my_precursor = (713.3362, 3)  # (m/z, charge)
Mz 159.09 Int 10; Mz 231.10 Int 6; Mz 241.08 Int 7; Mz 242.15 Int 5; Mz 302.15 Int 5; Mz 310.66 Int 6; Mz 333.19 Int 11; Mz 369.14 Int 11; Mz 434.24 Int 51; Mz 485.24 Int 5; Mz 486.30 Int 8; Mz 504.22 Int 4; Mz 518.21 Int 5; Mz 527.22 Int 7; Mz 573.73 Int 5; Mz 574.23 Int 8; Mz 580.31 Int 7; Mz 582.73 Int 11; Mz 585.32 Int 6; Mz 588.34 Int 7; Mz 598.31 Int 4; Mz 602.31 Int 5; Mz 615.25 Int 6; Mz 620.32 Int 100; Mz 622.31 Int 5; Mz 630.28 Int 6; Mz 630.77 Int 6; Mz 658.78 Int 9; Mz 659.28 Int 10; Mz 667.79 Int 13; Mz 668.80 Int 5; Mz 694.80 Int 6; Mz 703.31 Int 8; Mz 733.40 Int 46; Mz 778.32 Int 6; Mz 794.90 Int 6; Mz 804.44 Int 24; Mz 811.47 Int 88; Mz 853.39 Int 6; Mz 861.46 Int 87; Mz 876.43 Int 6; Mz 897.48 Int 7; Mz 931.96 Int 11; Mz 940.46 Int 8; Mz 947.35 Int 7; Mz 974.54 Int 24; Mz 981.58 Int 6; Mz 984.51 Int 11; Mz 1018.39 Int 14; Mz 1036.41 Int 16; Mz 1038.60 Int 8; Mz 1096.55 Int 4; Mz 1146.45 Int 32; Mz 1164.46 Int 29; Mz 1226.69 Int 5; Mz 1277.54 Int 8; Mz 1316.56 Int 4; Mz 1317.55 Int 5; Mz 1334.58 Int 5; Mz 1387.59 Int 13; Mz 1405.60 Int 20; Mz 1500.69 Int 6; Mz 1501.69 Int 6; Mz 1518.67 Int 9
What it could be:
1. EEQYYHDAQLGALWTASR (prob. 99%)
Modified residues: none; Elemental formula: C95H136N26O31; Monoisotopic mass: 2136.9865 Da; Backbone bonds with an ion: 11 of 17; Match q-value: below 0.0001; Protein's organism: Ferrimicrobium acidiphilum; Specificity: one end was not made by the enzyme; Order not fixed by the main ion series: Y5-A8, A16-R18
Assignments: 159.09: imm W | 231.10: a2 | 241.08: b2-H2O | 242.15: internal QL | 302.15: y5-NH3^2 | 310.66: y5^2 | 333.19: y3 | 369.14: b3-H2O | 434.24: y4 | 573.73: b9-H2O^2 | 574.23: b9-H2O^2 13C | 582.73: b9^2 | 602.31: y5-H2O | 620.32: y5 | 630.28: b10-H2O^2 | 658.78: b11-H2O^2 | 659.28: b11-NH3^2 | 667.79: b11^2 | 703.31: b12^2 | 733.40: y6 | 794.90: y14^2 | 804.44: y7 | 861.46: y8 | 876.43: y15^2 | 931.96: y16-NH3^2 | 940.46: y16^2 | 947.35: b7-H2O | 974.54: y9 | 1018.39: b8-H2O | 1036.41: b8 | 1146.45: b9-H2O | 1164.46: b9 | 1277.54: b10 | 1316.56: b11-H2O | 1317.55: b11-NH3 | 1334.58: b11 | 1387.59: b12-H2O | 1405.60: b12 | 1500.69: b13-H2O | 1501.69: b13-H2O 13C | 1518.67: b13

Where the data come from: Source organism: Ferrimicrobium acidiphilum DSM 19497. Peptides were produced with trypsin as the protease. Mass spectrometer Orbitrap Fusion, fragmentation HCD.